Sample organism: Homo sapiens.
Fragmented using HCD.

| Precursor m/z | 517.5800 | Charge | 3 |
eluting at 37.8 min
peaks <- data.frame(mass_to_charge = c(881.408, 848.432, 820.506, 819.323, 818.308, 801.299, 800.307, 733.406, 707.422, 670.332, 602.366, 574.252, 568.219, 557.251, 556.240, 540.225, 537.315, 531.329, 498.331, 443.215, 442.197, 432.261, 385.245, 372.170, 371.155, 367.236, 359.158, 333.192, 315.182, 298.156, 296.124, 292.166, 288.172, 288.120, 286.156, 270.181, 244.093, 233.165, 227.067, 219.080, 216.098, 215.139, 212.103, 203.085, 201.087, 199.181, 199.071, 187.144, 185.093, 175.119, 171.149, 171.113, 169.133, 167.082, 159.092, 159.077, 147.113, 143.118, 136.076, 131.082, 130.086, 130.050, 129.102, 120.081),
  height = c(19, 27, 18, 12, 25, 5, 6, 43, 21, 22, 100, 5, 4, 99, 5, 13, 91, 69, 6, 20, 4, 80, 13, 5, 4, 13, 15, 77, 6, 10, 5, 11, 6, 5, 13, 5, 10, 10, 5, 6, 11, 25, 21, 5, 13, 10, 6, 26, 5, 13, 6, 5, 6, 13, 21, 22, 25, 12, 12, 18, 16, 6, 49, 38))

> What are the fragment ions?
147.11 y1 +K; 333.19 y2 +W; 432.26 y3 +V; 531.33 y4 +V; 602.37 y5 +A; 733.41 y6 +M; 848.43 y7 +D; 159.08 b2 +AS; 359.16 b4 +AE; 574.25 b6 +TN; 129.10 y1-H2O; 130.09 y1-NH3; 315.18 y2-H2O; 212.10 b3-H2O; 442.20 b5-H2O; 556.24 b6-H2O; 800.31 b8-H2O; 131.08 a2; 143.12 internal AV-CO; 171.11 internal AV; 201.09 internal AE; 203.09 internal MA; 216.10 internal TN; 244.09 internal NE; 270.18 internal AVV; 286.16 internal VW; 288.12 internal SAE; 159.09 immonium W

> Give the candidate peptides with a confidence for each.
{"ASAETNEDMAVVWK": "90%"}

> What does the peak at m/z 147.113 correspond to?
m/z 147.113, ion y1, the last residue (K), charge 1+.

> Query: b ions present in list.
b2, b4 and b6.

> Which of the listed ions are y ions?
y1, y2, y3, y4, y5, y6 and y7.